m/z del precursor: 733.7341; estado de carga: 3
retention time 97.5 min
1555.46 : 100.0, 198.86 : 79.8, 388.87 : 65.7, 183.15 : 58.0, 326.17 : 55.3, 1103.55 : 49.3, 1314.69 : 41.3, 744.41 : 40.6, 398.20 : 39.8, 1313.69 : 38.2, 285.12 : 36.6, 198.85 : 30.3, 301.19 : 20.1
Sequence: NSTIIFPLPIDMLQAIMGPK (confidence 0.60)
Fragment ions: 285.12 is b3-H2O, 301.19 is y3, 326.17 is int(PID), 398.20 is b4-H2O, 744.41 is y7, 1103.55 is y10, 1313.69 is y12, 1314.69 is y12 isotope

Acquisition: The sample was sourced from Bos taurus. Recorded for this sample: strain: TBL20 (BL20 infected with Theileria annulata Hissar); material: extracellular vesicles from culture supernatant; treatment: Theileria annulata infection; time: 12 hours conditioning; medium: RPMI with 20% EV-depleted fetal calf serum; extract: ultracentrifugation EV pellet, tryptic digest. The digesting enzyme was trypsin. These spectra were measured on Q Exactive.